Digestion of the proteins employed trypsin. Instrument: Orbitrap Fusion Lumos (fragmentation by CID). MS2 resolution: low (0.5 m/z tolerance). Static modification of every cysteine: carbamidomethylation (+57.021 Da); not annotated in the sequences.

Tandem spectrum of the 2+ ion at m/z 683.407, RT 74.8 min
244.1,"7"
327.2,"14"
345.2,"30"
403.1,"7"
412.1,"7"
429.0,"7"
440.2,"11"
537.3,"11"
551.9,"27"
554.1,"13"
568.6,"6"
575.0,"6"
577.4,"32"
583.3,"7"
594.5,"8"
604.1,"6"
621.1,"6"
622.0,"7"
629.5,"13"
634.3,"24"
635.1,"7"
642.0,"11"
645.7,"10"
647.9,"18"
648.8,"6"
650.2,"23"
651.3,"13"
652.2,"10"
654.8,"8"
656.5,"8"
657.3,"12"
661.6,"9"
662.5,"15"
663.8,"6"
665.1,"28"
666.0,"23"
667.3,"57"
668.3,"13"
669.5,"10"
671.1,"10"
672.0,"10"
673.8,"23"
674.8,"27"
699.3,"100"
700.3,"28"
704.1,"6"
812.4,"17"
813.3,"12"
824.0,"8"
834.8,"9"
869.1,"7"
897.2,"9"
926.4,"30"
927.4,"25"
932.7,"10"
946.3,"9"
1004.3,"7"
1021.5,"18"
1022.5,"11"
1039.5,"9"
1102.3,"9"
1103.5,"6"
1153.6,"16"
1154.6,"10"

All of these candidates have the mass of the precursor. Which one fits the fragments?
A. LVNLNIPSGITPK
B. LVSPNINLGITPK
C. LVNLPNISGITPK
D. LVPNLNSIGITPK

The answer is A. The b and y ion matches total 13 for A, 5 for B, 11 for C and 7 for D.

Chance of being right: 99%
Peak annotations:
y2 244.1
b3 327.2
y3 345.2
a4 412.1
b4 440.2
b5-NH3 537.3
b5 554.1
y11++ 577.4
b6-NH3 650.2
b6 667.3
b6 isotope 668.3
y7 699.3
y7 isotope 700.3
y8 812.4
y9 926.4
b10 1021.5
y10 1039.5
y11 1153.6
y11 isotope 1154.6